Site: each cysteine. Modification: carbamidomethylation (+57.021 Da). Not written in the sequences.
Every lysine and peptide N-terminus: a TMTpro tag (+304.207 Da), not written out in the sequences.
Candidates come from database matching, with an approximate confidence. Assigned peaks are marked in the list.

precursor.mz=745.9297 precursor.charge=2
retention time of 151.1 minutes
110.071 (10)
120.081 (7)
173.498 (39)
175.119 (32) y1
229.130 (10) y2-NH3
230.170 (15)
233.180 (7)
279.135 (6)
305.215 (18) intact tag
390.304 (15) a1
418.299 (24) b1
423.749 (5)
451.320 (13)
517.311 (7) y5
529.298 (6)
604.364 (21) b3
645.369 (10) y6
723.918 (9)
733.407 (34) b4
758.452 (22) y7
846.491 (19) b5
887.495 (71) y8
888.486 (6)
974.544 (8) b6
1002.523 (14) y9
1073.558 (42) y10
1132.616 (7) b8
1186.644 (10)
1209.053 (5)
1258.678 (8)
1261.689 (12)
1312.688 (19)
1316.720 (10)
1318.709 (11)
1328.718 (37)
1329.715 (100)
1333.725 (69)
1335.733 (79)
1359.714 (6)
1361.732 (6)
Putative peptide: IADEIQTGLAR, almost certain, 99%
Theoretical neutral mass: 1489.8425 Da
Mass error: +1.6 ppm
Matched intensity: 42%
Bonds covered: 8 of 10
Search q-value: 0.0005
From protein: Ornithine aminotransferase, mitochondrial (Oat, P29758)
Position in protein: 261-271
Stretches of unproven order: T7-G8, L9-A10

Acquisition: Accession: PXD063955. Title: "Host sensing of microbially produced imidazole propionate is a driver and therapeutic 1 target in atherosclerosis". The sample material stems from Mus musculus. enzyme=trypsin. Mass spectrometer: Orbitrap Fusion. Fragmentation method: HCD.